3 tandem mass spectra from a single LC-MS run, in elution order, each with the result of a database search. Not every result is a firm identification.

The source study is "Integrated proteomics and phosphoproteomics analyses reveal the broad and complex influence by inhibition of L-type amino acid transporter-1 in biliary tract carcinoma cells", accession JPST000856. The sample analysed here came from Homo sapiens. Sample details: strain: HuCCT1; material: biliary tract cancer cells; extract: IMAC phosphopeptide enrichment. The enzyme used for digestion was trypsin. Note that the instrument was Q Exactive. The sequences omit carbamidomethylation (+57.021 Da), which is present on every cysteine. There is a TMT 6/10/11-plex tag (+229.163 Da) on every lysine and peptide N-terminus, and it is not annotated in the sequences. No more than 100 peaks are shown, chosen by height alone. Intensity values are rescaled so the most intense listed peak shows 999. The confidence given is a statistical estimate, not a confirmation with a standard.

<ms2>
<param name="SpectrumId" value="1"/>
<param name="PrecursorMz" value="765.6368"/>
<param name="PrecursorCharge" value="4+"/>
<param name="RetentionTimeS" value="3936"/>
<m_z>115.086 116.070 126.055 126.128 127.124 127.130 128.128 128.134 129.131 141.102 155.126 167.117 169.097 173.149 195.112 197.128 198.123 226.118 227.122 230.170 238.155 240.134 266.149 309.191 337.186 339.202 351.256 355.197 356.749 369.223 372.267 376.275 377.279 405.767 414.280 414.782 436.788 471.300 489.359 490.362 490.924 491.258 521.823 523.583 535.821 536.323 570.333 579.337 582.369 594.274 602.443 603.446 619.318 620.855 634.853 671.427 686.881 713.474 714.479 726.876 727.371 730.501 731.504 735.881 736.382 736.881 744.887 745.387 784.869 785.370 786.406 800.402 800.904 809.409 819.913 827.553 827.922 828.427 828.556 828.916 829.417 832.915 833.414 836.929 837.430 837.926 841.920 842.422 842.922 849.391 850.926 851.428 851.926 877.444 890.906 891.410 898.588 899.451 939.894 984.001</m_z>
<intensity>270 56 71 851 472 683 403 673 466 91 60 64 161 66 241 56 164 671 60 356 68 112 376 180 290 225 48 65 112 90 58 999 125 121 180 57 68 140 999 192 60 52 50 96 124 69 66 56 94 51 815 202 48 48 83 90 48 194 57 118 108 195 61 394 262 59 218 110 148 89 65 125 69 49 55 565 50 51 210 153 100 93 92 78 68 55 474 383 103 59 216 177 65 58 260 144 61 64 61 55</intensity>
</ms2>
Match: KRES(ph)ES(ph)ESDETPPAAPQLIK (moderate) / KRES(ph)ESESDET(ph)PPAAPQLIK (very low) / KRES(ph)ESES(ph)DETPPAAPQLIK (very low)
Protein's organism: Homo sapiens
Labelled peaks (best match): 126.128 -> reporter ion; 127.124 -> reporter ion; 127.130 -> reporter ion; 128.128 -> reporter ion; 128.134 -> reporter ion; 129.131 -> reporter ion; 230.170 -> whole tag; 240.134 -> internal PAA; 266.149 -> internal PPA; 337.186 -> internal PPAA; 339.202 -> internal PQL; 372.267 -> b2 2+; 376.275 -> y1; 377.279 -> y1 isotope; 405.767 -> y5-NH3 2+; 414.280 -> y5 2+; 414.782 -> y5 2+ isotope; 436.788 -> b3 2+; 471.300 -> b4-H3PO4 2+; 489.359 -> y2; 490.362 -> y2 isotope; 535.821 -> b5-H3PO4 2+; 536.323 -> b5-H3PO4 2+ isotope; 582.369 -> y9 2+; 602.443 -> y3; 603.446 -> y3 isotope; 619.318 -> b6-H3PO4 2+; 713.474 -> y4-NH3; 714.479 -> y4-NH3 isotope; 730.501 -> y4; 731.504 -> y4 isotope; 784.869 -> b9-H3PO4 2+; 785.370 -> b9-H3PO4 2+ isotope; 827.553 -> y5; 828.556 -> y5 isotope; 849.391 -> b10-H3PO4 2+; 898.588 -> y6; 939.894 -> b11-H2O 2+

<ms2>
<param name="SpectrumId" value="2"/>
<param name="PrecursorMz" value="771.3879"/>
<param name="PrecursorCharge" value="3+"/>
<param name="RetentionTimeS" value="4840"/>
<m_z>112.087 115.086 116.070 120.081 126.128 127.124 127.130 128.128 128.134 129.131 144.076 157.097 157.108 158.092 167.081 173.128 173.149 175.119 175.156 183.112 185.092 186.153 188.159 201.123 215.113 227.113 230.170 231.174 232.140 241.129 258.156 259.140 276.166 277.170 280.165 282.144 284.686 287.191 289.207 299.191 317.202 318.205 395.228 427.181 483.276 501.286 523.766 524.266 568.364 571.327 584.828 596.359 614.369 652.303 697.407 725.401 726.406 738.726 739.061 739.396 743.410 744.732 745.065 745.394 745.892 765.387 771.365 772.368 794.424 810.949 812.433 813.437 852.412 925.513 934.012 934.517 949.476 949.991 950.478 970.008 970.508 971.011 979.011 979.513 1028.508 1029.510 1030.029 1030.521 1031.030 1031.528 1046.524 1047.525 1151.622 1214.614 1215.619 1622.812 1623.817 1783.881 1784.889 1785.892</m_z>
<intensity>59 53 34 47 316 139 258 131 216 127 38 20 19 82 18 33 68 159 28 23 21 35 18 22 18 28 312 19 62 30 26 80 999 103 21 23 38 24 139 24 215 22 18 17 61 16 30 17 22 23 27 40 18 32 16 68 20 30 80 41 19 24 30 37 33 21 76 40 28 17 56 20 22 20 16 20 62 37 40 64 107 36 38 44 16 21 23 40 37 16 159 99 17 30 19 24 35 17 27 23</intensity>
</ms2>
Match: SPSLESLS(ph)RPPSLGFGDTR (moderate) / SPSLES(ph)LSRPPSLGFGDTR (very low)
Protein's organism: Homo sapiens
Labelled peaks (best match): 112.087 -> imm R-NH3; 120.081 -> imm F; 126.128 -> reporter ion; 127.124 -> reporter ion; 127.130 -> reporter ion; 128.128 -> reporter ion; 128.134 -> reporter ion; 129.131 -> reporter ion; 157.097 -> internal PS-CO; 157.108 -> y1-H2O; 158.092 -> y1-NH3; 167.081 -> internal PS-H2O; 173.128 -> internal SL-CO; 175.119 -> y1; 183.112 -> internal SL-H2O; 185.092 -> internal PS; 201.123 -> internal SL; 230.170 -> whole tag; 231.174 -> whole tag isotope; 258.156 -> y2-H2O; 259.140 -> y2-NH3; 276.166 -> y2; 277.170 -> y2 isotope; 282.144 -> internal PPS; 289.207 -> a1; 317.202 -> b1; 318.205 -> b1 isotope; 395.228 -> internal PPSL; 483.276 -> b3-H2O; 501.286 -> b3; 523.766 -> y10 2+; 524.266 -> y10 2+ isotope; 584.828 -> b9-H3PO4 2+; 596.359 -> b4-H2O; 614.369 -> b4; 652.303 -> y6; 725.401 -> b5-H2O; 726.406 -> b5-H2O isotope; 738.726 -> precursor-H3PO4 3+; 743.410 -> b5; 765.387 -> y7; 812.433 -> b6-H2O; 813.437 -> b6-H2O isotope; 852.412 -> y8; 925.513 -> b7-H2O; 949.476 -> y9; 950.478 -> y9 isotope; 970.008 -> b17-H3PO4 2+; 970.508 -> b17-H3PO4 2+ isotope; 971.011 -> b17-H3PO4 2+ 2nd isotope; 1028.508 -> y10-H2O; 1046.524 -> y10; 1047.525 -> y10 isotope

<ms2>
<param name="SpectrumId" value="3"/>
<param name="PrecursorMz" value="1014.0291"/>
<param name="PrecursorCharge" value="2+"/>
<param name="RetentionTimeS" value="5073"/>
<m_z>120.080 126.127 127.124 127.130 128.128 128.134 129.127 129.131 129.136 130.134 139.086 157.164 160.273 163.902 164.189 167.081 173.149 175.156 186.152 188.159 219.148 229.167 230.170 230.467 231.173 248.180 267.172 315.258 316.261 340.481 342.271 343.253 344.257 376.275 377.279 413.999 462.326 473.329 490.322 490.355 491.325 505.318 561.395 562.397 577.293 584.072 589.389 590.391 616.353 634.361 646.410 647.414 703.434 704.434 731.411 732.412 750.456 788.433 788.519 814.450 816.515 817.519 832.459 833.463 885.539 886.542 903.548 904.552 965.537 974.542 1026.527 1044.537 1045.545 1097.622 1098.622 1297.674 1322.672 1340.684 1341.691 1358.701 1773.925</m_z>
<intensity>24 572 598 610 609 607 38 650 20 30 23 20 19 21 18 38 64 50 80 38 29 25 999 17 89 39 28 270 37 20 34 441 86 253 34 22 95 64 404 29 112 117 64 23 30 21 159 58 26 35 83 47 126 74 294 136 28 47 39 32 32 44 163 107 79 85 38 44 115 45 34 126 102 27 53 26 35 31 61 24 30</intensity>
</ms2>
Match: IFVGGLS(ph)PDTPEEK (very high)
PTMs: phosphorylation on S7
Protein's organism: Homo sapiens
Labelled peaks: 120.080 -> imm F; 126.127 -> reporter ion; 127.124 -> reporter ion; 127.130 -> reporter ion; 128.128 -> reporter ion; 128.134 -> reporter ion; 129.127 -> reporter ion; 129.131 -> reporter ion; 129.136 -> reporter ion; 130.134 -> reporter ion; 230.170 -> whole tag; 231.173 -> whole tag isotope; 315.258 -> a1; 316.261 -> a1 isotope; 343.253 -> b1; 344.257 -> b1 isotope; 376.275 -> y1; 377.279 -> y1 isotope; 462.326 -> a2; 490.322 -> b2; 491.325 -> b2 isotope; 505.318 -> y2; 561.395 -> a3; 562.397 -> a3 isotope; 589.389 -> b3; 590.391 -> b3 isotope; 616.353 -> y3-H2O; 634.361 -> y3; 646.410 -> b4; 647.414 -> b4 isotope; 703.434 -> b5; 704.434 -> b5 isotope; 731.411 -> y4; 732.412 -> y4 isotope; 788.519 -> a6; 814.450 -> y5-H2O; 816.515 -> b6; 832.459 -> y5; 833.463 -> y5 isotope; 885.539 -> b7-H3PO4; 886.542 -> b7-H3PO4 isotope; 1026.527 -> y7-H2O; 1044.537 -> y7; 1045.545 -> y7 isotope; 1097.622 -> b9-H3PO4; 1340.684 -> y11-H3PO4